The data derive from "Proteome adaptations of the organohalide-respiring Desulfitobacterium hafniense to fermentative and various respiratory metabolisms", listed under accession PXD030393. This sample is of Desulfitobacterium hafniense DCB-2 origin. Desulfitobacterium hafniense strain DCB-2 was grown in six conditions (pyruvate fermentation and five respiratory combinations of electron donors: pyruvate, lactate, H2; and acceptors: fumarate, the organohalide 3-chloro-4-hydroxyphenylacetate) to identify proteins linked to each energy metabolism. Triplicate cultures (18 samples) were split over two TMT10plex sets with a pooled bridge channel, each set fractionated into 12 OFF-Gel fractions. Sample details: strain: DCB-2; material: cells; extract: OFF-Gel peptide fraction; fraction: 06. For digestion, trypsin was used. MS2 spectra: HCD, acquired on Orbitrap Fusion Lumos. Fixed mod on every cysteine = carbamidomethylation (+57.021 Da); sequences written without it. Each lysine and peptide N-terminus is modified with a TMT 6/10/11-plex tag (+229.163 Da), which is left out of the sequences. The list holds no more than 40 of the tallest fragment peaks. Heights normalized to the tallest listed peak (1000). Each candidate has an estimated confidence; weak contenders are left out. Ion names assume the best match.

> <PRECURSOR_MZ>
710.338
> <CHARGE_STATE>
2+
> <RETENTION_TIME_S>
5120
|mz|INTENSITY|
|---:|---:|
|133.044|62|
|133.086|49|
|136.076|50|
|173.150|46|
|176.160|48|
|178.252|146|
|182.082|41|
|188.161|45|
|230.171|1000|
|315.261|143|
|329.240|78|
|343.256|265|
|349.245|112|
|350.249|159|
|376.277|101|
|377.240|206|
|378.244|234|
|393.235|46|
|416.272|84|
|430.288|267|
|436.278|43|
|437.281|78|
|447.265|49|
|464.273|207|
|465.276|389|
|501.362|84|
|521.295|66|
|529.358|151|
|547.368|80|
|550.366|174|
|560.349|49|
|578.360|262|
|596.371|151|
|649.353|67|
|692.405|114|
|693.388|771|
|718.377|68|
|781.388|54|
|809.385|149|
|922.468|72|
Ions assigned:
m/z 182.082: y1 +Y
m/z 393.235: b1 +Y
m/z 521.295: b2 +Q
m/z 649.353: b3 +Q
m/z 809.385: b4 +C
m/z 922.468: b5 +L
m/z 781.388: a4
m/z 133.044: Imm-C(cam)
m/z 136.076: Imm-Y
m/z 230.171: intact tag
Rank 1: YQQCLVCGY
Certainty: very likely
Explained intensity: 26%
Cleavages seen: 6 of 8
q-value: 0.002
From protein: Putative formate dehydrogenase formation protein FdhE (Dhaf_4268, B8FUK3)
Protein positions: 153-161
Species: Desulfitobacterium hafniense
Cleavage: one end was not made by the enzyme
Order not fixed by the main ion series: V6-G8